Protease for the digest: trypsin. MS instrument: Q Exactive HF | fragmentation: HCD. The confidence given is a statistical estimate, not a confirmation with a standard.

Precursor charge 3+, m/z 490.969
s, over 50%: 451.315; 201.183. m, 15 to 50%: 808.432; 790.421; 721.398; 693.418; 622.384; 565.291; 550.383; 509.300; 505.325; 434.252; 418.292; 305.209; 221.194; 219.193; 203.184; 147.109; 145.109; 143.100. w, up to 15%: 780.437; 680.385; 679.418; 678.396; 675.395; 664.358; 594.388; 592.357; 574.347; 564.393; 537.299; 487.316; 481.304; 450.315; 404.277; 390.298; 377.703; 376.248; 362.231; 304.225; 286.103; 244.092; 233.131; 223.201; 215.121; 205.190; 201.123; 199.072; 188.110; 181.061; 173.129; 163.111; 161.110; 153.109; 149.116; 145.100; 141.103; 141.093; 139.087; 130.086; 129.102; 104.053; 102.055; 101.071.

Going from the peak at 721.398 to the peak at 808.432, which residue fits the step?
With a residue mass of 87.032, serine (S) matches the gap of 87.034.

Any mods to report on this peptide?
Yes, the peptide carries an iTRAQ 8-plex tag on the N-terminus and an iTRAQ 8-plex tag on K8.

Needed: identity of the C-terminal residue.
Lysine, i.e. K.

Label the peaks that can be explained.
{"y1 +K[+304.2054]": 451.315, "y2 +V": 550.383, "b1 +[+304.2054]-L": 418.292, "b2 +S": 505.325, "b3 +S": 592.357, "b4 +E": 721.398, "b5 +S": 808.432, "b2-H2O": 487.316, "b3-H2O": 574.347, "b5-H2O": 790.421, "a1": 390.298, "a5": 780.437, "Imm-E": 102.055, "intact tag": 305.209}

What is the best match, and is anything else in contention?
[+304.2054]-LSSESLVK[+304.2054]
Chance of being right: 0.99

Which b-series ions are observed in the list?
b1, b2, b3, b4 and b5.

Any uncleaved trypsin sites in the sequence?
None present.

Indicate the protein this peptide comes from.
HTH cro/C1-type domain-containing protein (MAE_40200, B0JQX3), residues 50 to 57.

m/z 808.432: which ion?
The ion at m/z 808.432 is b5, corresponding to the first 5 residues (LSSES), charge 1+.